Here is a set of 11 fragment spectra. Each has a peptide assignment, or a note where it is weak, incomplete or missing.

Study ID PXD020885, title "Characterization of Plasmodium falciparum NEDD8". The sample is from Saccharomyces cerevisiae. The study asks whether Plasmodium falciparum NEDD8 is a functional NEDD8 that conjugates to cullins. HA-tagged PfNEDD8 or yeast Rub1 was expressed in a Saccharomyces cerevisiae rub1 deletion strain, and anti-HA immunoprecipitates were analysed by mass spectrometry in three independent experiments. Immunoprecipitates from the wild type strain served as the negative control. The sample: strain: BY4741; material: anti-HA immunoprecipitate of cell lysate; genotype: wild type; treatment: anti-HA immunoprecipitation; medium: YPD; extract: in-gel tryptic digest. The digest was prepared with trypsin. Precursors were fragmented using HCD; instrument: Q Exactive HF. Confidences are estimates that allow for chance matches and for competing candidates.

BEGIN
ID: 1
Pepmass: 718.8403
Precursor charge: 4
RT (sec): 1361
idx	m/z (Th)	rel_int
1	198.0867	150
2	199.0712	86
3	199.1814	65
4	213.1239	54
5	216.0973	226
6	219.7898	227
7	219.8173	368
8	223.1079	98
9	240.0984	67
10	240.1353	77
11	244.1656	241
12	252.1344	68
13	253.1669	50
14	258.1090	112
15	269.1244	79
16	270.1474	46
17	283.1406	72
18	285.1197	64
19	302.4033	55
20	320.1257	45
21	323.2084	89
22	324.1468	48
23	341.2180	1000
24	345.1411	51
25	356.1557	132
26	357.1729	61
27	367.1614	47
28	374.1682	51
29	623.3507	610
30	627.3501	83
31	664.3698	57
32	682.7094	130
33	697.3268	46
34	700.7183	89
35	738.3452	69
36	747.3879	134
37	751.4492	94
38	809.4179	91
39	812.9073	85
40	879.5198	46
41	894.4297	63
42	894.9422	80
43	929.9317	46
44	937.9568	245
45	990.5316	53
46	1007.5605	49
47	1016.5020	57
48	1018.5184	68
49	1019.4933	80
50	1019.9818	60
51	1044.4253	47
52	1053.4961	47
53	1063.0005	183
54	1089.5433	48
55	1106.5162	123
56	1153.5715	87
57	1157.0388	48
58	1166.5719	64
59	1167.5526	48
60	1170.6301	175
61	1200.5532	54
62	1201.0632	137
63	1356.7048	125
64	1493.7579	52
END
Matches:
#1 ASESVDNYGISFM(+15.99)NWFQQKPGQPPK at M+1 (confidence 65%)
#2 ASESVDNYGISFMNW(+15.99)FQQKPGQPPK at M+1 (confidence 10%)
#3 ASESVDN(+0.98)YGISFM(+15.99)NWFQQKPGQPPK (confidence 5%)
#4 ASESVDNYGISFM(+15.99)N(+0.98)WFQQKPGQPPK (confidence 5%)
Fragment annotation, assuming the first: 244.1656 (y2); 283.1406 (int(PGQ)); 323.2084 (y3-H2O); 341.2180 (y3); 623.3507 (y6); 751.4492 (y7); 990.5316 (y9-NH3); 1007.5605 (y9)

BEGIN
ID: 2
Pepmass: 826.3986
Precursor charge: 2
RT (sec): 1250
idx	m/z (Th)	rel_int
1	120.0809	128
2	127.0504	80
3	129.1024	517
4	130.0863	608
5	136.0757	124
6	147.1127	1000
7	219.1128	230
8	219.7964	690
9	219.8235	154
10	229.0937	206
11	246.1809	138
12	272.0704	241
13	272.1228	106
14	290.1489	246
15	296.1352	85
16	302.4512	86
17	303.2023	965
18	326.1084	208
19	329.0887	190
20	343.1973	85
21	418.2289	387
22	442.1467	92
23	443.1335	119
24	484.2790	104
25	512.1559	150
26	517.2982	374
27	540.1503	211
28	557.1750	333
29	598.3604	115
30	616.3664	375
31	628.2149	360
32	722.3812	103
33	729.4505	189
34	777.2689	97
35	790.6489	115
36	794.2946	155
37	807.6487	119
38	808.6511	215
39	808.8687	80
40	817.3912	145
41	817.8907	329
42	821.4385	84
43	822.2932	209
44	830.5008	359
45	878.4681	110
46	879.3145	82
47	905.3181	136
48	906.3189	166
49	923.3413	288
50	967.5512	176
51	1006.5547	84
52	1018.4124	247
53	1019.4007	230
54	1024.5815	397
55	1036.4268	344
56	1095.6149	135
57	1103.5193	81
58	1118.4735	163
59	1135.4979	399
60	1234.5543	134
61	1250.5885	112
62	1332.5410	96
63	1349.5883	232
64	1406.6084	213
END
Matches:
#1 C(+39.99)AGGNNAGHTIVVDGVK (confidence 70%)
Fragment annotation: 129.1024 (y1-H2O); 130.0863 (y1-NH3); 147.1127 (y1); 229.0937 (int(NN)); 246.1809 (y2); 272.0704 (b3); 272.1228 (int(VDG)); 296.1352 (int(GHT)); 303.2023 (y3); 329.0887 (b4); 418.2289 (y4); 443.1335 (b5); 484.2790 (y9 2+); 517.2982 (y5); 540.1503 (b6-NH3); 557.1750 (b6); 598.3604 (y6-H2O); 616.3664 (y6); 628.2149 (b7); 729.4505 (y7); 794.2946 (a9); 817.3912 (p-H2O 2+); 822.2932 (b9); 830.5008 (y8); 906.3189 (b10-NH3); 923.3413 (b10); 967.5512 (y9); 1018.4124 (b11-H2O); 1019.4007 (b11-NH3); 1024.5815 (y10); 1036.4268 (b11); 1095.6149 (y11); 1118.4735 (b12-NH3); 1135.4979 (b12); 1234.5543 (b13); 1349.5883 (b14); 1406.6084 (b15)

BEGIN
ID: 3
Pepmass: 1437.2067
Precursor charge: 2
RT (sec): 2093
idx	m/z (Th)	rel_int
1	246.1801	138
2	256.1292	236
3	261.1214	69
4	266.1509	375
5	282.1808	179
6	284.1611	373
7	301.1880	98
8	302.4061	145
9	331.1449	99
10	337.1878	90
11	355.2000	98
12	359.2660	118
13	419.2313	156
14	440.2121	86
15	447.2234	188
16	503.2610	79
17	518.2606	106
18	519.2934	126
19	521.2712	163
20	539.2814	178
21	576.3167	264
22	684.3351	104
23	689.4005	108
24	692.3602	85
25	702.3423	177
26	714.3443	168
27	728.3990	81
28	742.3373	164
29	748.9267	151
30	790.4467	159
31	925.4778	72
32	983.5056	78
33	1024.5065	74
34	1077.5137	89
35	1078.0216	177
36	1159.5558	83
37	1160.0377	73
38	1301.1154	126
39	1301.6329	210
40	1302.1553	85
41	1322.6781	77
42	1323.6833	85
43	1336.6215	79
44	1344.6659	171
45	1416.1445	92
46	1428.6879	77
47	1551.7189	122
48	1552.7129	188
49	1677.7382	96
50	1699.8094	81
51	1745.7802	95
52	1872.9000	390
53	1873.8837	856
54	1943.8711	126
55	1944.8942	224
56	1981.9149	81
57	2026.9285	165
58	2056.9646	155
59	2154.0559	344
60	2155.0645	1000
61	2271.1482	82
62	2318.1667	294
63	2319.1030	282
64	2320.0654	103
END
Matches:
#1 TTAPSVYPLAPVC(+57.02)GDTTGSSVTLGC(+57.02)LVK + a sodium ion in place of a proton (+21.982 Da) (site open) (confidence 40%)
Fragment annotation: 246.1801 (y2); 256.1292 (b3-H2O); 266.1509 (int(PSV-H2O)); 282.1808 (int(PLA)); 284.1611 (int(PSV)); 331.1449 (int(LGC(+57.02))); 359.2660 (y3); 440.2121 (b5-H2O); 447.2234 (int(PSVY)); 519.2934 (y4); 539.2814 (b6-H2O); 576.3167 (y5); 689.4005 (y6); 702.3423 (b7-H2O); 790.4467 (y7); 983.5056 (b10-H2O); 1077.5137 (y21 2+); 1078.0216 (y21 2+ isotope); 1322.6781 (y13); 1323.6833 (y13 isotope); 1428.6879 (p-NH3 2+); 1551.7189 (b15); 1552.7129 (b15 isotope); 1872.9000 (y18); 2056.9646 (y20); 2154.0559 (y21)

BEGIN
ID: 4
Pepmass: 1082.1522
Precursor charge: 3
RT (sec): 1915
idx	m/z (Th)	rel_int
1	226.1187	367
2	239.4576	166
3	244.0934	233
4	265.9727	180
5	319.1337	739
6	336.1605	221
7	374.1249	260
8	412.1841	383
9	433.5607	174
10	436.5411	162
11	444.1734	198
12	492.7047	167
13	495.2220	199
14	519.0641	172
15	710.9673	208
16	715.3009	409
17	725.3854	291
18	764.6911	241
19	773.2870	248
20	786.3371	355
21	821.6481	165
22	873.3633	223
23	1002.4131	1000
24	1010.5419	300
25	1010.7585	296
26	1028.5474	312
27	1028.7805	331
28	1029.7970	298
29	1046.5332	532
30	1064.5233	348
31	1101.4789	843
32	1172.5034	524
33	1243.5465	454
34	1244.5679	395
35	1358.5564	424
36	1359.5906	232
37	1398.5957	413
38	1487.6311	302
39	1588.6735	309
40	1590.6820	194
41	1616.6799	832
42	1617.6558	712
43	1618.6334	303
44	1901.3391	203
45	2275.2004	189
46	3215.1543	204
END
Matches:
#1 DRAEQDASEVAADEEPQGETLVADQEDDVI (confidence 90%)
Molecular formula: C131H206N36O60 | Matched intensity: 41% | Species: Saccharomyces cerevisiae | Specificity: one end was not made by the enzyme
Fragment annotation: 412.1841 (int(EPQG)); 444.1734 (int(AEQD)); 492.7047 (b9-H2O 2+); 715.3009 (b6); 786.3371 (b7); 873.3633 (b8); 1002.4131 (b9); 1101.4789 (b10); 1172.5034 (b11); 1243.5465 (b12); 1358.5564 (b13); 1487.6311 (b14); 1588.6735 (a15); 1616.6799 (b15)

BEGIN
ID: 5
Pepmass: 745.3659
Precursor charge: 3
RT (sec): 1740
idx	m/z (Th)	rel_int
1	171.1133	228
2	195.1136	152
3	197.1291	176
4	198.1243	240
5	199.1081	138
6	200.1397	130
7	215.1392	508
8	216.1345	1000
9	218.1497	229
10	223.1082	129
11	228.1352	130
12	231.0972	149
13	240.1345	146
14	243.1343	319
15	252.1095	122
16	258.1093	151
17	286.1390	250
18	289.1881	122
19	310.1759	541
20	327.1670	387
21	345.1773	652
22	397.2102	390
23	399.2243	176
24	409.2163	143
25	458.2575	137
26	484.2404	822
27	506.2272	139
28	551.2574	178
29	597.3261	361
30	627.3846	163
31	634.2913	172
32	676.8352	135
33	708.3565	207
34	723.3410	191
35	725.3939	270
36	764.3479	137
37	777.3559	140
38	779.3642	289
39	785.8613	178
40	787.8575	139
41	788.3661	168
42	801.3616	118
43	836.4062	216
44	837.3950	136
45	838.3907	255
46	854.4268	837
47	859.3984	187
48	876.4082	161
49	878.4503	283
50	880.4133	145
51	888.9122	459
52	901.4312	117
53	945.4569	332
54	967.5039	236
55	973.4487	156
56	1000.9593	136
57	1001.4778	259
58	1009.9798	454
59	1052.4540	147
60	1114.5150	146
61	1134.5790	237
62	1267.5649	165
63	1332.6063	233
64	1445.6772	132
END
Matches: none found

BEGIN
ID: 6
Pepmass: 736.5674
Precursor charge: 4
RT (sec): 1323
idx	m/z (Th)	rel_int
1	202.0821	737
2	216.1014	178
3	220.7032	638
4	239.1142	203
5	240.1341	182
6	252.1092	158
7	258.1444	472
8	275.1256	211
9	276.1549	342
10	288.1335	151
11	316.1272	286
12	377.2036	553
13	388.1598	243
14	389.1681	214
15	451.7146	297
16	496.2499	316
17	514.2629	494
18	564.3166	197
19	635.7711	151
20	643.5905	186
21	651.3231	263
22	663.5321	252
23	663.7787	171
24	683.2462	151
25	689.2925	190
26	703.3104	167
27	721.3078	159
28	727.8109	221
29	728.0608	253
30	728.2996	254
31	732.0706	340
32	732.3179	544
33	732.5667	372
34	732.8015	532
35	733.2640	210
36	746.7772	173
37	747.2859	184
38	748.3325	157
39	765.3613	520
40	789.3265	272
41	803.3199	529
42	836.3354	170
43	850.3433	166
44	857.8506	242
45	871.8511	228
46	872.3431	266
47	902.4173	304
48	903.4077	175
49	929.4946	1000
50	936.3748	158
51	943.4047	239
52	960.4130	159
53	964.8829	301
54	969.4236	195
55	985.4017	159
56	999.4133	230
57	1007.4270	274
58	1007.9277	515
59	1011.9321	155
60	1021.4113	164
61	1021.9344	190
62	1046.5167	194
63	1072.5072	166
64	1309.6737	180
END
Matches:
#1 SNWEAGNTFTC(+57.02)SVLHEGLHNHHTEK + a calcium ion in place of two protons (+37.947 Da) (site open) (confidence 40%)
Fragment annotation: 202.0821 (b2); 258.1444 (y2-H2O); 276.1549 (y2); 377.2036 (y3); 388.1598 (b3); 389.1681 (int(HNH)); 451.7146 (y7 2+); 496.2499 (y4-H2O); 514.2629 (y4); 651.3231 (y5); 732.0706 (p-H2O 4+); 732.3179 (p-NH3 4+); 732.5667 (p-NH3 4+ isotope); 748.3325 (y6-NH3); 765.3613 (y6); 902.4173 (y7); 936.3748 (b16 2+); 960.4130 (y16-NH3 2+); 964.8829 (b17 2+); 1007.4270 (b9); 1021.4113 (b18 2+); 1072.5072 (y9)

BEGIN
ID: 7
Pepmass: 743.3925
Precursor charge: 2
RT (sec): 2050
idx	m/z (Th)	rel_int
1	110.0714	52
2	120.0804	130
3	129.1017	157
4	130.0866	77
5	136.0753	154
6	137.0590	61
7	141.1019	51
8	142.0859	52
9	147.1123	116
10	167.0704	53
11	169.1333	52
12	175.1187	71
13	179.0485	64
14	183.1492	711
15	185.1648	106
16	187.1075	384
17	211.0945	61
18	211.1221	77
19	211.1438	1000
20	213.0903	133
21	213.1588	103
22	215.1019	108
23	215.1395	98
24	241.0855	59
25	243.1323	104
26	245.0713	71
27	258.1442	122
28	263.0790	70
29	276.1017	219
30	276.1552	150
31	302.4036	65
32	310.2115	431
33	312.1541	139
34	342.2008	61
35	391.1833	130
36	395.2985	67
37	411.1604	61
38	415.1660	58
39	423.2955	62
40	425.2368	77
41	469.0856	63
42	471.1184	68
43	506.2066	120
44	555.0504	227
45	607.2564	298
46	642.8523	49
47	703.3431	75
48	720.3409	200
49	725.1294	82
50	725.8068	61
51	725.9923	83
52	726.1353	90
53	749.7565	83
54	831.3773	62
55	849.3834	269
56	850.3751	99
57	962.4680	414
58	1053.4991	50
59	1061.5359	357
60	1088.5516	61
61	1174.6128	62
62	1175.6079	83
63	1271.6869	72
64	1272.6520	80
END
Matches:
#1 DVPLVIELTDDEK (confidence 90%)
Molecular formula: C65H108N14O25 | Matched intensity: 44% | Species: Saccharomyces cerevisiae | Specificity: one end was not made by the enzyme
Fragment annotation: 129.1017 (y1-H2O); 130.0866 (y1-NH3); 147.1123 (y1); 187.1075 (a2); 215.1019 (b2); 258.1442 (y2-H2O); 276.1552 (y2); 310.2115 (int(VPL)); 312.1541 (b3); 342.2008 (int(VIE)); 391.1833 (y3); 423.2955 (int(PLVI)); 425.2368 (b4); 506.2066 (y4); 607.2564 (y5); 720.3409 (y6); 831.3773 (y7-H2O); 849.3834 (y7); 962.4680 (y8); 1061.5359 (y9); 1174.6128 (y10); 1175.6079 (y10 isotope); 1271.6869 (y11)

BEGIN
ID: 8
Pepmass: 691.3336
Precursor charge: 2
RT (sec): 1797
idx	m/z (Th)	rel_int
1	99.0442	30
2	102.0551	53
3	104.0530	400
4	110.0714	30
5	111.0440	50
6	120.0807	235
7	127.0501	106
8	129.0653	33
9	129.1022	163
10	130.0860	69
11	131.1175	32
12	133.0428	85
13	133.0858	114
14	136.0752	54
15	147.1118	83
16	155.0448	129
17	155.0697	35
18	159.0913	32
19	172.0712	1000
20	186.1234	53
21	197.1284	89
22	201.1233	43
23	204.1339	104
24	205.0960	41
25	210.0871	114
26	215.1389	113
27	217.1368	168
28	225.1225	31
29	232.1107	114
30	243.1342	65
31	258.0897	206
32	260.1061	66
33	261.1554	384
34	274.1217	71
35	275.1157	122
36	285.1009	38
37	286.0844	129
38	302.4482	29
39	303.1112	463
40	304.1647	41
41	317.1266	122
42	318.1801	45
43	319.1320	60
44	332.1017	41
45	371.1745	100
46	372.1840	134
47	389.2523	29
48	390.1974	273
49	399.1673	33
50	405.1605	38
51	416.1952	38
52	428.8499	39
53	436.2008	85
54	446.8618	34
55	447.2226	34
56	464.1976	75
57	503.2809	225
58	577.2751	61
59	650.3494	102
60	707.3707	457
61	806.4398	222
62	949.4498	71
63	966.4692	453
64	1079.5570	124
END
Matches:
#1 GNMIC(+57.02)VGFLEGGK (confidence 99%)
Molecular formula: C59H96N16O18S2 | Matched intensity: 80% | Species: Sus scrofa | Specificity: one end was not made by the enzyme
Fragment annotation: 102.0551 (imm E); 104.0530 (imm M); 120.0807 (imm F); 129.1022 (y1-H2O); 130.0860 (y1-NH3); 133.0428 (imm C(cam)); 147.1118 (y1); 155.0448 (b2-NH3); 172.0712 (b2); 186.1234 (y2-H2O); 204.1339 (y2); 205.0960 (int(GF)); 215.1389 (int(LE-CO)); 225.1225 (int(LE-H2O)); 232.1107 (int(C(+57.02)V-CO)); 243.1342 (int(LE)); 260.1061 (int(C(+57.02)V)); 261.1554 (y3); 274.1217 (int(IC(+57.02))); 275.1157 (a3); 285.1009 (b3-H2O); 286.0844 (b3-NH3); 303.1112 (b3); 304.1647 (int(VGF)); 317.1266 (int(C(+57.02)VG)); 318.1801 (int(GFL)); 372.1840 (y4-H2O); 390.1974 (y4); 399.1673 (b4-NH3); 405.1605 (int(MIC(+57.02))); 416.1952 (b4); 447.2226 (int(GFLE)); 464.1976 (int(C(+57.02)VGF)); 503.2809 (y5); 650.3494 (y6); 707.3707 (y7); 806.4398 (y8); 949.4498 (y9-NH3); 966.4692 (y9); 1079.5570 (y10)

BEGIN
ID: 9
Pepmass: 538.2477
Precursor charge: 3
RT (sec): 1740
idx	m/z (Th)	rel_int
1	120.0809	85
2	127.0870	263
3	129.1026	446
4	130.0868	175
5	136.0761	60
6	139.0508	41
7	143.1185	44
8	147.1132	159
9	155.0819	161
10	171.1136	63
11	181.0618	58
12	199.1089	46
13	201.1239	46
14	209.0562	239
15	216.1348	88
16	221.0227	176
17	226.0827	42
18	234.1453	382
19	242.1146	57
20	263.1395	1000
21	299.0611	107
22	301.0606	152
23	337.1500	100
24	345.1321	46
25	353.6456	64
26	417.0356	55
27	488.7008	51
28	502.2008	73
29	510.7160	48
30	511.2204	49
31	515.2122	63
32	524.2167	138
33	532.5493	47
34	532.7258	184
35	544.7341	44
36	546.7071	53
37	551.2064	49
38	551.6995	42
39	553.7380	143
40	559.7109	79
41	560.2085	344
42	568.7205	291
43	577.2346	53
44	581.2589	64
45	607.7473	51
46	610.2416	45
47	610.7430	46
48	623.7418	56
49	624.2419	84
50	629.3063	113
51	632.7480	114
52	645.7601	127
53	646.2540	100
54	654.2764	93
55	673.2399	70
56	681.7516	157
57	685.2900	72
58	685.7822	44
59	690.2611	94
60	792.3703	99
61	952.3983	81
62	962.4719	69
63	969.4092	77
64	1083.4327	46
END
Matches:
#1 GPSSDSMHLGHMIPF (confidence 60%)
Fragment annotation: 120.0809 (imm F); 127.0870 (a2); 155.0819 (b2); 242.1146 (b3); 263.1395 (y2); 544.7341 (b11-H2O 2+); 553.7380 (b11 2+); 969.4092 (b10)

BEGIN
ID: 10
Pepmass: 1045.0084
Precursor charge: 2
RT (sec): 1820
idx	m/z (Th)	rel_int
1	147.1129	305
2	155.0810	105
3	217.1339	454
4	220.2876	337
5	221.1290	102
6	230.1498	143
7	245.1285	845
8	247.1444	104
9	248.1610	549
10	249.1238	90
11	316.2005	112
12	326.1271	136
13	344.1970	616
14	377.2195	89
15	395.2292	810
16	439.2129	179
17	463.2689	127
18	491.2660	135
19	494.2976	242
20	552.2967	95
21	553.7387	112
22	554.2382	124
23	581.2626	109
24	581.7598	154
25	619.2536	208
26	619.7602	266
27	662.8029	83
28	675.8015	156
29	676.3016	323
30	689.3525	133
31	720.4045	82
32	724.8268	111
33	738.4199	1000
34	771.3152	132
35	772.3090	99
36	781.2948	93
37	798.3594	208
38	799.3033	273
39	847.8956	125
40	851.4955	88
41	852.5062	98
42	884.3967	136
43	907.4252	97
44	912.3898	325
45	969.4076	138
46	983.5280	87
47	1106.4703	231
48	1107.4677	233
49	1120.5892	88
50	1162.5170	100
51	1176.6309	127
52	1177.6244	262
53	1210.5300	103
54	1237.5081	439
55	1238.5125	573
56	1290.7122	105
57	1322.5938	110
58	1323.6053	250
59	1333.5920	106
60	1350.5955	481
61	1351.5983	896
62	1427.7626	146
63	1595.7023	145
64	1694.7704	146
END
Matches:
#1 GPSSDSMHLGHMIPFVFTK at M+1 (confidence 99%)
Molecular formula: C94H142N24O26S2 | Matched intensity: 81% | Species: Saccharomyces cerevisiae
Fragment annotation: 147.1129 (y1); 155.0810 (b2); 217.1339 (int(PF-CO)); 221.1290 (int(FT-CO)); 230.1498 (y2-H2O); 245.1285 (int(PF)); 247.1444 (int(FV)); 248.1610 (y2); 249.1238 (int(FT)); 326.1271 (int(GHM)); 344.1970 (int(PFV)); 377.2195 (y3-H2O); 395.2292 (y3); 439.2129 (int(MHLG)); 491.2660 (int(PFVF)); 494.2976 (y4); 553.7387 (b11 2+); 554.2382 (b11 2+ isotope); 619.2536 (b12 2+); 619.7602 (b12 2+ isotope); 675.8015 (b13 2+); 676.3016 (b13 2+ isotope); 720.4045 (y6-H2O); 738.4199 (y6); 771.3152 (a8); 781.2948 (b8-H2O); 799.3033 (b8); 851.4955 (y7); 852.5062 (y7 isotope); 884.3967 (a9); 912.3898 (b9); 969.4076 (b10); 1106.4703 (b11); 1107.4677 (b11 isotope); 1176.6309 (y10); 1177.6244 (y10 isotope); 1237.5081 (b12); 1238.5125 (b12 isotope); 1322.5938 (a13); 1323.6053 (a13 isotope); 1350.5955 (b13); 1351.5983 (b13 isotope)

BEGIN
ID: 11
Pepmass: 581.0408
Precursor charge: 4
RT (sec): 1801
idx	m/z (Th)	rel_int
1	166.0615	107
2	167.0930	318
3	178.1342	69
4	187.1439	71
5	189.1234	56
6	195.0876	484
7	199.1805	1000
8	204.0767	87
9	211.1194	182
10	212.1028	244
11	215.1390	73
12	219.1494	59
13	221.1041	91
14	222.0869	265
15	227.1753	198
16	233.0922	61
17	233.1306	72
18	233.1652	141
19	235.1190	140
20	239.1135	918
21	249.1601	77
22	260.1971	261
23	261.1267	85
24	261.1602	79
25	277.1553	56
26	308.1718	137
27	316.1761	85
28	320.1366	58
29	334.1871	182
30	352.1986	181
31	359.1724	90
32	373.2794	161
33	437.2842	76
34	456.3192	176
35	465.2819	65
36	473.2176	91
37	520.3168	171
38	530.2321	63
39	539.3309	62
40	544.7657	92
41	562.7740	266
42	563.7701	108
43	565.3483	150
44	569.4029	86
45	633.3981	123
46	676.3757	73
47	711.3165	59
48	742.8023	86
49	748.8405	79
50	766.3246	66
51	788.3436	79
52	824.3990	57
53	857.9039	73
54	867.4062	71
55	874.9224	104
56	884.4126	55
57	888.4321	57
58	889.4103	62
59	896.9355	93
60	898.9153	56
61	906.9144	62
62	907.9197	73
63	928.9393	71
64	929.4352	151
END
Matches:
#1 IITHPNFNGNTLDNDIMLIK and a potassium ion in place of a proton (+37.956 Da), position not fixed by the fragments (confidence 40%)
Fragment annotation: 187.1439 (y3 2+); 199.1805 (a2); 227.1753 (b2); 260.1971 (y2); 334.1871 (int(ITH-H2O)); 352.1986 (int(ITH)); 359.1724 (int(PNF)); 373.2794 (y3); 437.2842 (a4); 465.2819 (b4); 473.2176 (int(PNFN)); 530.2321 (int(PNFNG)); 676.3757 (b6); 867.4062 (y7-NH3); 928.9393 (y16 2+); 929.4352 (y16 2+ isotope)